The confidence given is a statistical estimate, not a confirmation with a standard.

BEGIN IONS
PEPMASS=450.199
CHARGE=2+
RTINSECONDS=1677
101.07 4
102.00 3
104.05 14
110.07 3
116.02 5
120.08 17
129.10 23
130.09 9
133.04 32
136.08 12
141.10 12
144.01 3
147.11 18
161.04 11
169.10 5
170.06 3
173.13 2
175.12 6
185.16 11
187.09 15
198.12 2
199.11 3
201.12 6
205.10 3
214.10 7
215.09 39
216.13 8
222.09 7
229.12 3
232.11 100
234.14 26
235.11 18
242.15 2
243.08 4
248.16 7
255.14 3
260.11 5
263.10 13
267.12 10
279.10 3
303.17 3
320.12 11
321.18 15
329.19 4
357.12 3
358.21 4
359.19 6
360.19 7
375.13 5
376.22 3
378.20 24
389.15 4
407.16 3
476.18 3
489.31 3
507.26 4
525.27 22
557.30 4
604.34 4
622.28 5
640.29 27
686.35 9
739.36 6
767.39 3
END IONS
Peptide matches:
#1 C(+57.02)VDFGSSK	firm
Mods: carbamidomethylation on C1 | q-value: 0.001 | Precursor neutral mass: 898.383 Da | Stretches of unproven order: none
Annotation:
mz,ion
120.08,F immonium
129.10,y1-H2O
130.09,y1-NH3
133.04,a1
147.11,y1
205.10,int. FG
216.13,y2-H2O
232.11,a2
234.14,y2
235.11,int. DF-CO
260.11,b2
263.10,int. DF
303.17,y3-H2O
320.12,int. DFG
321.18,y3
357.12,b3-H2O
360.19,y4-H2O
375.13,b3
378.20,y4
407.16,int. DFGS
507.26,y5-H2O
525.27,y5
622.28,y6-H2O
640.29,y6
739.36,y7

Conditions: The sample derives from Arabidopsis thaliana. Recorded for this sample: material: flowers; genotype: ILP1-GFP transgenic; treatment: pull-down with ILP1-GFP bait; extract: GFP-Trap immunoprecipitate. Proteins were subjected to digestion with trypsin. For these measurements the instrument was LTQ Orbitrap Elite and fragmentation was done by HCD.